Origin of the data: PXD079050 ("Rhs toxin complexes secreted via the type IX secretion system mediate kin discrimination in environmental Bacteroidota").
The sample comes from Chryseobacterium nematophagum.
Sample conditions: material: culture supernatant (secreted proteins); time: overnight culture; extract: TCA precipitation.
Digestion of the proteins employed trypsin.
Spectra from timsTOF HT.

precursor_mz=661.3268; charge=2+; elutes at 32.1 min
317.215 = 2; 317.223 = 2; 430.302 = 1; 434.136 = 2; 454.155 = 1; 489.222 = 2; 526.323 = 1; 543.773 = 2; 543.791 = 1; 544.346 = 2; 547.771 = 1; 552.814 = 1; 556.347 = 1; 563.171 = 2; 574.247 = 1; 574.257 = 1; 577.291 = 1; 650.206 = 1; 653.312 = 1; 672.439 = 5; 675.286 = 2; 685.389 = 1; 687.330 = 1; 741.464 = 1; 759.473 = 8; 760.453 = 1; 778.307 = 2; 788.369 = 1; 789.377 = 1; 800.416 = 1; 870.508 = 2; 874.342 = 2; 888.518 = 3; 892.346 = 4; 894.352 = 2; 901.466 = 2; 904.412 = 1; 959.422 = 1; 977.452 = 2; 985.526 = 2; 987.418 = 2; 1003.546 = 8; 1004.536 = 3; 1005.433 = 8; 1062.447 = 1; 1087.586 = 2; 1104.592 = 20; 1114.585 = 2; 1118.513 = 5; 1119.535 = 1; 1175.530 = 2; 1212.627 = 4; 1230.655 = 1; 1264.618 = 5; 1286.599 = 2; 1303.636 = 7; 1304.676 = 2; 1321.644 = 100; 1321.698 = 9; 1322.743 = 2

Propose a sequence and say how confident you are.
GC(+57.02)TDESKNIIGK, probability 99%

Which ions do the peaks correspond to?
prec 1321.644
y10 1104.592
b9 1005.433
y9 1003.546
y7 759.473
y11 1264.618
y6 672.439
b10 1118.513
b8 892.346
y8 888.518
b7 778.307
y5 544.346
b5 563.171
y3 317.215
b4 434.136
y8-H2O 870.508
b8-H2O 874.342
y9-H2O 985.526
b11 1175.530
b9-H2O 987.418
y10-H2O++ 543.791
b6 650.206
y4 430.302
y7-H2O 741.464